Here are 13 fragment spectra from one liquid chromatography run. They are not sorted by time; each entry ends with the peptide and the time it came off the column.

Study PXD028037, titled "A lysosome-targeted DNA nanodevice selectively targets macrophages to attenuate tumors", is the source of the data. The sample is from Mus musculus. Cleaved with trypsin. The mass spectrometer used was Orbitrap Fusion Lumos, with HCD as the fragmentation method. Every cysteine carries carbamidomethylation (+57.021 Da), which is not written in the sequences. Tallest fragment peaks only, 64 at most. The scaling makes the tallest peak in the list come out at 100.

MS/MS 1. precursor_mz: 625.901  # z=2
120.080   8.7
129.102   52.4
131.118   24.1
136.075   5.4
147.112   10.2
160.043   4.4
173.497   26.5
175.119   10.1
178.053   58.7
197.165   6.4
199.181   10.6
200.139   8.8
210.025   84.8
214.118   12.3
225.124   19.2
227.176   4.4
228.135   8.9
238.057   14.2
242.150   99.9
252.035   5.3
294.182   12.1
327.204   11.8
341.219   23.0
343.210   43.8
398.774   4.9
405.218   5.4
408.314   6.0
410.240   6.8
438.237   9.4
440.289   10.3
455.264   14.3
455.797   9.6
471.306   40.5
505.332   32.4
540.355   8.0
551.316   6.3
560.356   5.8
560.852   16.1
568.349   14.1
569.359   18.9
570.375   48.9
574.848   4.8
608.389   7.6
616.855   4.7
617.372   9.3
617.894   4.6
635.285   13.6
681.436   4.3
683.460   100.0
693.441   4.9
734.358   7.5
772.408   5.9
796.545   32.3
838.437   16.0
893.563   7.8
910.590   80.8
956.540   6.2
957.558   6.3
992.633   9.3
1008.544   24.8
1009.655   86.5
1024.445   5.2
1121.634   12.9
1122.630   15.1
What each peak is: 175.119 (y1) | 199.181 (int IL-CO) | 200.139 (int QV-CO) | 214.118 (int VN) | 225.124 (b2-NH3) | 227.176 (int IL) | 228.135 (int QV) | 242.150 (b2) | 327.204 (int VNI) | 341.219 (b3) | 343.210 (y3) | 398.774 (y7++) | 438.237 (b4-NH3) | 440.289 (int VNIL) | 455.264 (b4) | 455.797 (y8++) | 471.306 (y4) | 505.332 (y9++) | 540.355 (a5) | 551.316 (b5-NH3) | 560.852 (y10-NH3++) | 568.349 (b5) | 569.359 (y10++) | 570.375 (y5) | 681.436 (b6) | 683.460 (y6) | 796.545 (y7) | 893.563 (y8-NH3) | 910.590 (y8) | 992.633 (y9-NH3) | 1009.655 (y9)
Putative peptide: LQVNILVKPAR
Posterior probability: 0.99
Not ruled out: -
RT: 91.7 min

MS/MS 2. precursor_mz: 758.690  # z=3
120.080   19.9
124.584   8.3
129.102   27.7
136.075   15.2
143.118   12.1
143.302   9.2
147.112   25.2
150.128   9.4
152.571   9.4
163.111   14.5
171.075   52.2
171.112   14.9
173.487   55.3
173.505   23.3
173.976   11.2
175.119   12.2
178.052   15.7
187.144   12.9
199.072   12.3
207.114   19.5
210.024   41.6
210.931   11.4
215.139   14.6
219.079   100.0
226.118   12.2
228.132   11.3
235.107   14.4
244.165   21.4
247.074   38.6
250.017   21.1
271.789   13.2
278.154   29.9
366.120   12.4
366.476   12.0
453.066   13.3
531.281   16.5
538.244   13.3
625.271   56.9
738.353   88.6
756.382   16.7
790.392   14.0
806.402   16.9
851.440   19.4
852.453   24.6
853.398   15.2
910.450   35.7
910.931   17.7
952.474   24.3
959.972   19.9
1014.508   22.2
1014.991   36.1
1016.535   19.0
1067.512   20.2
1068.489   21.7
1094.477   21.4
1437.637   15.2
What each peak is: 129.102 (y1-H2O) | 147.112 (y1) | 219.079 (a2) | 247.074 (b2) | 278.154 (y2) | 538.244 (y4) | 625.271 (y5) | 738.353 (y6) | 806.402 (y14++) | 851.440 (y7) | 952.474 (y8) | 1014.508 (y18++) | 1067.512 (y9) | 1094.477 (b10)
Putative peptide: DMSSELTKSDLDTLLSMEMK
Posterior probability: 0.99
Not ruled out: -
RT: 165.9 min

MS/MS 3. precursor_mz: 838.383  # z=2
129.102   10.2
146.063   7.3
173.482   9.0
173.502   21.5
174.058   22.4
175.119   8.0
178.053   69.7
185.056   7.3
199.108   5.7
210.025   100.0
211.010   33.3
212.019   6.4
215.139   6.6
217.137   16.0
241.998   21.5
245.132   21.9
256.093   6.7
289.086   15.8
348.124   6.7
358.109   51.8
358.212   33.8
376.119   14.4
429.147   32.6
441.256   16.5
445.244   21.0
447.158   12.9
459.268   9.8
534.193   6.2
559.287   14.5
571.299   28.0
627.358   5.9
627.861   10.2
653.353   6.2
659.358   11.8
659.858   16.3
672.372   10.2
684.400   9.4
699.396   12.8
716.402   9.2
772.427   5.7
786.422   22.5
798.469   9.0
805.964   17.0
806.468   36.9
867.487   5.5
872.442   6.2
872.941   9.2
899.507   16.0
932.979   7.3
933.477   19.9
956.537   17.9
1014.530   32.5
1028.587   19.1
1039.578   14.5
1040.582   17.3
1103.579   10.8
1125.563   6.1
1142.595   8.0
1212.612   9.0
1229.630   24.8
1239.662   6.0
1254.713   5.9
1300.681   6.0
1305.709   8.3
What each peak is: 129.102 (y1-H2O) | 146.063 (a1) | 174.058 (b1) | 289.086 (b2) | 348.124 (a3) | 358.109 (b3-H2O) | 358.212 (y3) | 376.119 (b3) | 429.147 (b4-H2O) | 441.256 (y8-H2O++) | 445.244 (y4) | 447.158 (b4) | 534.193 (b5) | 559.287 (y5) | 672.372 (y6) | 786.422 (y7) | 899.507 (y8) | 1014.530 (y9) | 1125.563 (y10-NH3) | 1142.595 (y10) | 1212.612 (y11-NH3) | 1229.630 (y11) | 1300.681 (y12)
Putative peptide: [Acetyl]-MDSASQDINLNSPNK
Posterior probability: 0.99
Not ruled out: -
Likely interfering peptide: MLITIM[Oxidation]GTVKPNANR (2+), giving 175.119 (y1) | 245.132 (b2) | 459.268 (b4) | 571.299 (y5) | 699.396 (y6) | 798.469 (y7) | 956.537 (y9)
RT: 93.7 min

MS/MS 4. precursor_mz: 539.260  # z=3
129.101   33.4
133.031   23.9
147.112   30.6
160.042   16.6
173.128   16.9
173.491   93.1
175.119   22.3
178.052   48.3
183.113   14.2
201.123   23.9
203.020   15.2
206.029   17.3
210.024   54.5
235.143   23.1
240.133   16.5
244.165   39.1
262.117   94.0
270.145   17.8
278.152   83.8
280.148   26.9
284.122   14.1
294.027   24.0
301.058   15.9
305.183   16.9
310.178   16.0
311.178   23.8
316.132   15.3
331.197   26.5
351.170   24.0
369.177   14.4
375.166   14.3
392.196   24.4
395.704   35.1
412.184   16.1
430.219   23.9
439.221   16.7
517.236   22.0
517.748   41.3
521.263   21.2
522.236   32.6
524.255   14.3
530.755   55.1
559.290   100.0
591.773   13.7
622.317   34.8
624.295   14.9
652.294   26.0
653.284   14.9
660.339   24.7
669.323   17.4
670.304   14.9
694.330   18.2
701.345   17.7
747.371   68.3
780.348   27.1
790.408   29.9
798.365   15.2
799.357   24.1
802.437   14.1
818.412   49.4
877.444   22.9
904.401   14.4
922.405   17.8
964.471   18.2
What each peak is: 129.101 (y1-H2O) | 147.112 (y1) | 240.133 (b2-H2O) | 244.165 (y2) | 280.148 (y5++) | 284.122 (int EPG) | 316.132 (int PMS) | 331.197 (y3) | 369.177 (b3-H2O) | 412.184 (int PGEQ) | 559.290 (y5) | 652.294 (b6-H2O) | 653.284 (b6-NH3) | 660.339 (y6) | 670.304 (b6) | 747.371 (y7) | 780.348 (b7-H2O) | 798.365 (b7) | 818.412 (y8)
Putative peptide: EKEPGEQASTPMSPK
Posterior probability: 0.99
Not ruled out: -
RT: 31.8 min

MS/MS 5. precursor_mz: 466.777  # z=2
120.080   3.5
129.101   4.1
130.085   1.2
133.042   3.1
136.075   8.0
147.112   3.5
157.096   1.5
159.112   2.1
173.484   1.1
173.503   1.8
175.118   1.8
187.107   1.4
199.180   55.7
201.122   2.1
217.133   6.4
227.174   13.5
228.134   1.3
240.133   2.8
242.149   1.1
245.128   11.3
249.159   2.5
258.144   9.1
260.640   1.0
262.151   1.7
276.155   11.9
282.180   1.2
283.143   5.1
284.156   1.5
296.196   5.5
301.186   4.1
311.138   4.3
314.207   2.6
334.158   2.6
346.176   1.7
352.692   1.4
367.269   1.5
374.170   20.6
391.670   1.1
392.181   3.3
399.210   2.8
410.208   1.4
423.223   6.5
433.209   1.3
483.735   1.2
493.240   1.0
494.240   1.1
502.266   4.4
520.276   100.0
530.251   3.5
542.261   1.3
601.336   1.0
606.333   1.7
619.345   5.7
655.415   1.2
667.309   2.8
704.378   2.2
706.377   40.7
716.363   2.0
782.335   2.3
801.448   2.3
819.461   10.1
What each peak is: 120.080 (imm. F) | 129.101 (y1-H2O) | 130.085 (y1-NH3) | 147.112 (y1) | 159.112 (int SV-CO) | 187.107 (int SV) | 199.180 (a2) | 201.122 (int LS) | 217.133 (int PF-CO) | 227.174 (b2) | 245.128 (int PF) | 258.144 (y2-H2O) | 260.640 (y4++) | 276.155 (y2) | 296.196 (b3-H2O) | 314.207 (b3) | 374.170 (int PFE) | 423.223 (y3) | 502.266 (y4-H2O) | 520.276 (y4) | 601.336 (y5-H2O) | 619.345 (y5) | 706.377 (y6) | 801.448 (y7-H2O) | 819.461 (y7)
Putative peptide: LLSVPFEK
Posterior probability: 0.99
Not ruled out: -
RT: 107.4 min

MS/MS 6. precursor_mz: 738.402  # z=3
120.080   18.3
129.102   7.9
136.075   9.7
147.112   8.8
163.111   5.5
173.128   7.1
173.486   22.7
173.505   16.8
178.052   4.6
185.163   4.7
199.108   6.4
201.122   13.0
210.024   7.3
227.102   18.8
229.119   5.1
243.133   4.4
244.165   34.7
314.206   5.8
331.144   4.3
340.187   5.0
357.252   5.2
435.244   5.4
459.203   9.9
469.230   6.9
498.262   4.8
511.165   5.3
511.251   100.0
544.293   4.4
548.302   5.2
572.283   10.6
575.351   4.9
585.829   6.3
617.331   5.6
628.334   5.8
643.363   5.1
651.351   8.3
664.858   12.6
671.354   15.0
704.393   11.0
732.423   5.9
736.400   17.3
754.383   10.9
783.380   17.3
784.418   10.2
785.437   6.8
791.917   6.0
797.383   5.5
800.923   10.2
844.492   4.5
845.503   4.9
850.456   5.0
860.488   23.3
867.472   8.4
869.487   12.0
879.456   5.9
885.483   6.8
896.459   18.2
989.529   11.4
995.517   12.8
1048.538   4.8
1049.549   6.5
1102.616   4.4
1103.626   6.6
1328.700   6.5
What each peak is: 120.080 (imm. F) | 129.102 (y1-H2O) | 147.112 (y1) | 244.165 (y2) | 314.206 (int VLT) | 331.144 (b3) | 340.187 (int PEL) | 357.252 (y3) | 459.203 (b4) | 469.230 (int PELE) | 544.293 (a5) | 572.283 (b5) | 575.351 (y5) | 643.363 (a6) | 664.858 (y12++) | 671.354 (b6) | 704.393 (y6) | 860.488 (y8) | 867.472 (b8-H2O) | 869.487 (y16-NH3++) | 885.483 (b8) | 989.529 (y9) | 1102.616 (y10) | 1328.700 (y12)
Putative peptide: LGCQIVLTPELEGVEFALPK
Posterior probability: 0.99
Not ruled out: -
RT: 174.2 min

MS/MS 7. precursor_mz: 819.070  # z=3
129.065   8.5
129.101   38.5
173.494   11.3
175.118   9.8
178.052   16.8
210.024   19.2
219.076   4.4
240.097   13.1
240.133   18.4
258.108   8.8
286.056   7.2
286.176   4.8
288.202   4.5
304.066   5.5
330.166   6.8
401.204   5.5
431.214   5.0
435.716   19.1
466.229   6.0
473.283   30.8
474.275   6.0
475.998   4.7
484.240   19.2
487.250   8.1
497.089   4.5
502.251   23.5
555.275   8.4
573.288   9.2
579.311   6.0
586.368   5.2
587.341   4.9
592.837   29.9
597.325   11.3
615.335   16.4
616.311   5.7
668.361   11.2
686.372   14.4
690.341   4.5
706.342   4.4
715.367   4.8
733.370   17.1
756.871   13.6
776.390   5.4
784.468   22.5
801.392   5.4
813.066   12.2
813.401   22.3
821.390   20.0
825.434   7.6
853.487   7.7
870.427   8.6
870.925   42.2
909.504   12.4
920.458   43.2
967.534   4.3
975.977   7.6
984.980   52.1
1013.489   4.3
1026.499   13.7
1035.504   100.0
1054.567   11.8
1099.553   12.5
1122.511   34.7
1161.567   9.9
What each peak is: 129.065 (b2) | 175.118 (y1) | 240.097 (b3-H2O) | 258.108 (b3) | 330.166 (int TEV) | 401.204 (y6-H2O++) | 431.214 (int VETT) | 487.250 (b5) | 573.288 (b11++) | 690.341 (y5) | 706.342 (y11++) | 715.367 (b7) | 733.370 (y18+++) | 756.871 (y12++) | 801.392 (y6-H2O) | 813.066 (precursor-H2O+++) | 813.401 (precursor-NH3+++) | 821.390 (y13++) | 870.925 (y14++) | 920.458 (y7) | 975.977 (y16-H2O++) | 984.980 (y16++) | 1026.499 (b10-H2O) | 1035.504 (y17++) | 1099.553 (y18++)
Putative peptide: GAEKTEVVETTQVYTEEETRR
Posterior probability: 0.99
Not ruled out: -
RT: 64.3 min

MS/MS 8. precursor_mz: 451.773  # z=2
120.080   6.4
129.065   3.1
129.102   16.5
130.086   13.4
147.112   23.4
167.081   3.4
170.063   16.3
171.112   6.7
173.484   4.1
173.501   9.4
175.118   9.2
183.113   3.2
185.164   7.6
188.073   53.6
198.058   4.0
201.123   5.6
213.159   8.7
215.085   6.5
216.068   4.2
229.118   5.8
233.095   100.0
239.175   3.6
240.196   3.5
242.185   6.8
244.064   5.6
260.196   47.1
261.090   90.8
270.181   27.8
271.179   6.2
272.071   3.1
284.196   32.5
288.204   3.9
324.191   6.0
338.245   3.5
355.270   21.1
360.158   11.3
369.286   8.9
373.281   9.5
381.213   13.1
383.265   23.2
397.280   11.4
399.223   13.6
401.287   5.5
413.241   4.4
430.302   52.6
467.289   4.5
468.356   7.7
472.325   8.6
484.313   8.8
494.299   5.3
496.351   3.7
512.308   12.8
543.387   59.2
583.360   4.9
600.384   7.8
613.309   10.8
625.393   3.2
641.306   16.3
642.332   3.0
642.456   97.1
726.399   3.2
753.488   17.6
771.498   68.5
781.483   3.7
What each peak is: 129.102 (y1-H2O) | 130.086 (y1-NH3) | 147.112 (y1) | 171.112 (int LG) | 185.164 (int VL-CO) | 201.123 (int EV-CO) | 213.159 (int VL) | 229.118 (int EV) | 233.095 (a2) | 242.185 (y2-H2O) | 260.196 (y2) | 261.090 (b2) | 270.181 (int VLG) | 284.196 (int LGL) | 355.270 (y3-H2O) | 360.158 (b3) | 373.281 (y3) | 383.265 (int VLGL) | 397.280 (int LGLL) | 399.223 (int EVLG) | 430.302 (y4) | 543.387 (y5) | 642.456 (y6) | 753.488 (y7-H2O) | 771.498 (y7)
Putative peptide: MEVLGLLK
Posterior probability: 0.99
Not ruled out: -
RT: 128.3 min

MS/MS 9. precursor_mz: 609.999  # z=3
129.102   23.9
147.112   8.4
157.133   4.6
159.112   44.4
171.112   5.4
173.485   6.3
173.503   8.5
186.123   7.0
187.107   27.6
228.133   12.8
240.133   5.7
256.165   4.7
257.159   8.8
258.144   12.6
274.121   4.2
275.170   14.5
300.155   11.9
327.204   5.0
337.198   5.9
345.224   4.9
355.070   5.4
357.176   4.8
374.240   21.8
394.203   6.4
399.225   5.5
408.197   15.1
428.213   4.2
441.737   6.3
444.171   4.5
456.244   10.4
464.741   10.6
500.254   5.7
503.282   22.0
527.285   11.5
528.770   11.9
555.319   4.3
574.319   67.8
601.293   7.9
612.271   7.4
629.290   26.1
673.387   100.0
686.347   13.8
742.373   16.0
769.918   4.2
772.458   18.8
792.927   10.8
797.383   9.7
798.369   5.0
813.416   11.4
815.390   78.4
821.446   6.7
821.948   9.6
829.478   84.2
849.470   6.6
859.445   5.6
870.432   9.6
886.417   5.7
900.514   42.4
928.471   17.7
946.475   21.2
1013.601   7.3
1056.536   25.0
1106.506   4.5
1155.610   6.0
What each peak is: 129.102 (y1-H2O) | 147.112 (y1) | 159.112 (a2) | 171.112 (int VA) | 186.123 (int GK) | 187.107 (b2) | 228.133 (int VQ) | 256.165 (int GVV) | 257.159 (y2-H2O) | 258.144 (y2-NH3) | 275.170 (y2) | 300.155 (int VAE) | 327.204 (int AGVV) | 337.198 (y6++) | 357.176 (int EVQ) | 374.240 (y3) | 399.225 (int VVAE) | 408.197 (b8++) | 428.213 (int AEVQ) | 444.171 (int ANEE) | 464.741 (b9++) | 500.254 (b10++) | 503.282 (y4) | 528.770 (b11++) | 574.319 (y5) | 673.387 (y6) | 686.347 (b7) | 772.458 (y7) | 792.927 (y15++) | 797.383 (b8-H2O) | 798.369 (b8-NH3) | 815.390 (b8) | 821.446 (y16++) | 821.948 (y16++ 13C) | 829.478 (y8) | 900.514 (y9) | 928.471 (b9) | 1013.601 (y10) | 1056.536 (b11) | 1155.610 (b12)
Putative peptide: SVGKANEELAGVVAEVQK
Posterior probability: 0.99
Not ruled out: -
RT: 97.5 min

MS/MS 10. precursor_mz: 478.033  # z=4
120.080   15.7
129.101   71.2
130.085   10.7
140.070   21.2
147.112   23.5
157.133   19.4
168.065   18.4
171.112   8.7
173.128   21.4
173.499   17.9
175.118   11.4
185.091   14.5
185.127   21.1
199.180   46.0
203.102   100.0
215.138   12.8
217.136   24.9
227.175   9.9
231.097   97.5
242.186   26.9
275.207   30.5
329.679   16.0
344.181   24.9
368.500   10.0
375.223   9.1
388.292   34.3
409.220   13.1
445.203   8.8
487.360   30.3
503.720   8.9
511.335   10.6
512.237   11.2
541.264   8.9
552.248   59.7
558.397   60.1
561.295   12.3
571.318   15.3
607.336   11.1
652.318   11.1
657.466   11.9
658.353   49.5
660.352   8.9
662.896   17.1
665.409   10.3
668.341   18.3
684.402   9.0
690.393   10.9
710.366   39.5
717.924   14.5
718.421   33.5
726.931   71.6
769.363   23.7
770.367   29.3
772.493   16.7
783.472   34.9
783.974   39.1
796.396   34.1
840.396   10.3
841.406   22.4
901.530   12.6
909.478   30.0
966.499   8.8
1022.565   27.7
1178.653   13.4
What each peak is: 129.101 (y1-H2O) | 130.085 (y1-NH3) | 147.112 (y1) | 203.102 (a2) | 231.097 (b2) | 275.207 (y2) | 344.181 (b3) | 388.292 (y3) | 487.360 (y4) | 511.335 (int LLQR) | 512.237 (int PGIED) | 558.397 (y5) | 657.466 (y6) | 662.896 (y12++) | 717.924 (y13-H2O++) | 718.421 (y13-NH3++) | 726.931 (y13++) | 772.493 (y7) | 783.472 (y14++) | 783.974 (y14++ 13C) | 901.530 (y8)
Putative peptide: TELLQRPGIEDVAVLKK
Posterior probability: 0.99
Not ruled out: -
RT: 100.1 min

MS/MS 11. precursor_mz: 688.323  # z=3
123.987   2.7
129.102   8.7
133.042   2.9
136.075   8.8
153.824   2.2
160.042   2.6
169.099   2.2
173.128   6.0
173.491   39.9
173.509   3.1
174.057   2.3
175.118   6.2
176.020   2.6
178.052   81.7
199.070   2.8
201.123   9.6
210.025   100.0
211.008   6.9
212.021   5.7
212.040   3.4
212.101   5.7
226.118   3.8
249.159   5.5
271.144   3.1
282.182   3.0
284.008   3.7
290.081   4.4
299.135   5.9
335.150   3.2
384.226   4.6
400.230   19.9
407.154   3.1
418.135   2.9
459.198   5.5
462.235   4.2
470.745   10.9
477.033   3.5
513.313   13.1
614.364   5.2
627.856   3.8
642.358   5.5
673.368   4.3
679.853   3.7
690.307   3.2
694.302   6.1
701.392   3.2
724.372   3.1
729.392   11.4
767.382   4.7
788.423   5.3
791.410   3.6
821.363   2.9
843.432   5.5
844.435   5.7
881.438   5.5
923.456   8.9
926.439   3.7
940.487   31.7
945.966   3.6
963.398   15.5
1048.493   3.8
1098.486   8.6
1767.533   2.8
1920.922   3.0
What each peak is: 133.042 (imm. C(cam)) | 136.075 (imm. Y) | 173.128 (a2) | 175.118 (y1) | 201.123 (b2) | 282.182 (b3-H2O) | 299.135 (int PNS) | 400.230 (y3) | 407.154 (int NYE) | 462.235 (y8-NH3++) | 470.745 (y8++) | 513.313 (y4) | 642.358 (y5) | 729.392 (y6) | 843.432 (y7) | 844.435 (y7 13C) | 923.456 (y8-NH3) | 940.487 (y8)
Putative peptide: LSVNYEQCEPNSELPQR
Posterior probability: 0.99
Not ruled out: -
RT: 83.3 min

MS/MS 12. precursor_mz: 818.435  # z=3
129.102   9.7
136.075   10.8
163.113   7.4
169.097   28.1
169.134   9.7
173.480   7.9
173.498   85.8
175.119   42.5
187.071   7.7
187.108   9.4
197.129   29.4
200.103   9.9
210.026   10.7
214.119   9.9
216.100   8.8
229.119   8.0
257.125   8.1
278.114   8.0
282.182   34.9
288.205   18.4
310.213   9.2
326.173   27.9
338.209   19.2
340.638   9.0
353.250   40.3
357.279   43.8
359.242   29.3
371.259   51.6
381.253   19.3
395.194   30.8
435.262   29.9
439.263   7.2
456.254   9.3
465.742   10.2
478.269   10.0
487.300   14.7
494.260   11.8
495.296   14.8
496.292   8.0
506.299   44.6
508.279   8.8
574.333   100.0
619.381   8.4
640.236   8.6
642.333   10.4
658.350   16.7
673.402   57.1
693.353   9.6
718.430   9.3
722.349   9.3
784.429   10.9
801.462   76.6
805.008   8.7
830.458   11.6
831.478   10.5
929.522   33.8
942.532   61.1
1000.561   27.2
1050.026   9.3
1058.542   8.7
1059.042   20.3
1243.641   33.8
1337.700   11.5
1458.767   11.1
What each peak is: 136.075 (imm. Y) | 169.097 (int PA) | 175.119 (y1) | 187.071 (int GE) | 187.108 (int VS) | 197.129 (a2) | 200.103 (int AQ) | 214.119 (int VN) | 216.100 (int SQ) | 257.125 (int QQ) | 278.114 (int NY) | 282.182 (int IPA) | 288.205 (y2) | 310.213 (a3) | 338.209 (b3) | 359.242 (y3) | 381.253 (int PALV) | 435.262 (b4) | 456.254 (y8-H2O++) | 487.300 (y4) | 495.296 (int PALVN) | 506.299 (b5) | 574.333 (y5) | 619.381 (b6) | 673.402 (y6) | 784.429 (y7-NH3) | 801.462 (y7) | 929.522 (y8) | 1000.561 (y9) | 1050.026 (y20-NH3++) | 1058.542 (y20++) | 1059.042 (y20++ 13C) | 1243.641 (y12)
Putative peptide: [Gln->pyro-Glu]-QLIPALVNYSQGGEAQQVSQAIR
Posterior probability: 0.99
Not ruled out: -
RT: 173.5 min

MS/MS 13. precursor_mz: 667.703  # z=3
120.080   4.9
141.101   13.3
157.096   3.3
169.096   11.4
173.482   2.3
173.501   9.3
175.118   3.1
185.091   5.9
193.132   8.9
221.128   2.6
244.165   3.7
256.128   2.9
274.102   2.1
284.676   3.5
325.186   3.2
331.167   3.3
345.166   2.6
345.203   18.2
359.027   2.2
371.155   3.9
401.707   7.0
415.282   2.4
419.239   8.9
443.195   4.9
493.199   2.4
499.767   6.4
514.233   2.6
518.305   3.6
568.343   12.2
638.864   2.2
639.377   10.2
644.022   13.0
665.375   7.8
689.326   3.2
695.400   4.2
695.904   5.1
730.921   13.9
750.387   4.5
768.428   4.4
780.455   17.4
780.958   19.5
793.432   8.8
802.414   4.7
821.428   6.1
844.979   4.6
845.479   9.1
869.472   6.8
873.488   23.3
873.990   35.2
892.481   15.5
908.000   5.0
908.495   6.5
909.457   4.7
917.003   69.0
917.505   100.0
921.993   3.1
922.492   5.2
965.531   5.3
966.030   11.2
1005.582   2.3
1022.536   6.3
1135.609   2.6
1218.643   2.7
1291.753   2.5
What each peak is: 120.080 (imm. F) | 141.101 (a2) | 169.096 (b2) | 175.118 (y1) | 256.128 (b3) | 274.102 (int SGE) | 371.155 (int PSGE) | 419.239 (y3) | 518.305 (y4) | 638.864 (y10++) | 644.022 (y17+++) | 665.375 (y5) | 695.400 (y11++) | 695.904 (y11++ 13C) | 730.921 (y12++) | 780.455 (y13++) | 780.958 (y13++ 13C) | 793.432 (y6) | 844.979 (y14++) | 845.479 (y14++ 13C) | 873.488 (y15++) | 873.990 (y15++ 13C) | 908.000 (y16-H2O++) | 908.495 (y16-NH3++) | 917.003 (y16++) | 917.505 (y16++ 13C) | 965.531 (y17++) | 966.030 (y17++ 13C) | 1005.582 (y8)
Putative peptide: APSGEVAIRDIVQFVPFR
Posterior probability: 0.99
Not ruled out: -
RT: 168.7 min